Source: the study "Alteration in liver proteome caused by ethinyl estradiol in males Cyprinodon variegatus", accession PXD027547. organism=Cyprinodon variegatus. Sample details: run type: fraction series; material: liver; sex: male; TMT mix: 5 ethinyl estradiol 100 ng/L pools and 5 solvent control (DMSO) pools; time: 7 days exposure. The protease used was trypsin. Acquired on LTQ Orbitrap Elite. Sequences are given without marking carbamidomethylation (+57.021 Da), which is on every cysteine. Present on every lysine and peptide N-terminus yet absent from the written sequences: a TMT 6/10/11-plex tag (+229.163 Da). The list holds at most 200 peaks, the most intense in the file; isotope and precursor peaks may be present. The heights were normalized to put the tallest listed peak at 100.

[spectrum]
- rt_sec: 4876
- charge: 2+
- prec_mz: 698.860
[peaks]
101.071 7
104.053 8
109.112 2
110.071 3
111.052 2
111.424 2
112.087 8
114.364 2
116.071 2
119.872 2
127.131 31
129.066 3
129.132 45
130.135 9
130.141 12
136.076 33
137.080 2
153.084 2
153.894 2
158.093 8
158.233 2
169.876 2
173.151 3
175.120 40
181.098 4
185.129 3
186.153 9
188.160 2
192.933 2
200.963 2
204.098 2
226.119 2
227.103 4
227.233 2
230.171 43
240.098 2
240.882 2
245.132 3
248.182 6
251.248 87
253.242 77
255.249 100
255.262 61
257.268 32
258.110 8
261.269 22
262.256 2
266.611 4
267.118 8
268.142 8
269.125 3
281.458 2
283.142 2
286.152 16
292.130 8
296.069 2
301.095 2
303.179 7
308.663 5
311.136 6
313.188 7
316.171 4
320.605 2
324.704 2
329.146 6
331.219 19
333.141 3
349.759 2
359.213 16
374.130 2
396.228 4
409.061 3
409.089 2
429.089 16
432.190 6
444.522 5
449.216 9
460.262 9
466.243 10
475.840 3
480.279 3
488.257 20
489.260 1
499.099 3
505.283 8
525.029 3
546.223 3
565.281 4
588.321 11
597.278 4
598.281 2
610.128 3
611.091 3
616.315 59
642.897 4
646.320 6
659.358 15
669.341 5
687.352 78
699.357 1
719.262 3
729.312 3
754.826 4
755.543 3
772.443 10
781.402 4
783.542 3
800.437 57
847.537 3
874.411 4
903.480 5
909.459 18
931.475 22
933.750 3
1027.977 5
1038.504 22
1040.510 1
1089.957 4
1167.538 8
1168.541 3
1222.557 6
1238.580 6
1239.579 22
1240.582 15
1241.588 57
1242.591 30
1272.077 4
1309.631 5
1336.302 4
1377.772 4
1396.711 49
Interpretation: EEQALMYQR
Match probability: 0.99
Elemental formula: C57[13C]4H98N15[15N]O19S; Monoisotopic mass: 1395.7019 Da; Intensity explained: 48%; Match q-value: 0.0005; Precursor neutral mass: 1395.705 Da
Ion assignments:
175.120	y1
303.179	y2
466.243	y3
597.278	y4
781.402	y6
909.459	y7
1038.504	y8
359.213	b1
488.257	b2
616.315	b3
687.352	b4
800.437	b5
931.475	b6
158.093	y1-17
286.152	y2-17
449.216	y3-17
669.341	b4-18
331.219	a1
460.262	a2
588.321	a3
659.358	a4
772.443	a5
903.480	a6
1396.711	precursor
311.136	int EQA-18
313.188	int QAL
316.171	int ALM
329.146	int EQA
101.071	imm(Q)
104.053	imm(M)
112.087	imm(R-17)
136.076	imm(Y)
230.171	intact tag
127.131	reporter
129.132	reporter
130.135	reporter
130.141	reporter
137.080	imm(Y) isotope
489.260	b2 isotope
598.281	y4 isotope